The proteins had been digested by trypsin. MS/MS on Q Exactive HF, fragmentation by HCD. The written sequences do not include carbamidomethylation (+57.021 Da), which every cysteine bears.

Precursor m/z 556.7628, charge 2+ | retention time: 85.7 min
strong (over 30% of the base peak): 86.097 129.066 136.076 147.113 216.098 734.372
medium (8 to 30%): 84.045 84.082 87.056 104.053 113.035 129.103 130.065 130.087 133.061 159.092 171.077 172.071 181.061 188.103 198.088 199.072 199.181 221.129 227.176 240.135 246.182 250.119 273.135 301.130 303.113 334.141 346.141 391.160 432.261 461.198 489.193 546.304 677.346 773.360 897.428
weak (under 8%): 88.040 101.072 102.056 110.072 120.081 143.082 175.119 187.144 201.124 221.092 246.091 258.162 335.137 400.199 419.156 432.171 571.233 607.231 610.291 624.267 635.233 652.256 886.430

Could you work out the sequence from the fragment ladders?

The precursor's neutral mass is 1111.511 Da, given m/z 556.7628 and charge 2+.

Start at 19.018 (water plus a proton) and follow the y series from the C-terminus:
y1 147.113: +128.095 = K
y2 246.182: +99.069 = V
y3 432.261: +186.079 = W
y4 546.304: +114.043 = N
y5 677.346: +131.042 = M
y6 734.372: +57.026 = G
y7 897.428: +163.056 = Y
MH+ exceeds the last y ion by 215.09, corresponding to a gap that could be N + T, or Q + S

Reading, N- to C-terminus: [gap 215.09]YGMNWVK (unresolved stretches are given as masses).

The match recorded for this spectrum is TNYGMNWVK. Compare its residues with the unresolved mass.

TN weighs 215.091, for the gap of 215.09.
Its calculated mass is 1111.512 Da, and the precursor gives 1111.511.

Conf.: 99%
Matched peaks:
- immonium K-NH3, 84.082
- immonium N, 87.056
- immonium M, 104.053
- y1-H2O, 129.103
- y1-NH3, 130.087
- immonium Y, 136.076
- y1, 147.113
- immonium W, 159.092
- a2, 188.103
- b2-H2O, 198.088
- b2-NH3, 199.072
- b2, 216.098
- internal-YG, 221.092
- internal-MN, 246.091
- y2, 246.182
- internal-NW-CO, 273.135
- internal-NW, 301.130
- internal-GMN, 303.113
- internal-NYG, 335.137
- internal-NWV, 400.199
- b4-NH3, 419.156
- internal-MNW, 432.171
- y3, 432.261
- internal-GMNW, 489.193
- y4, 546.304
- y5, 677.346
- y6, 734.372
- y7, 897.428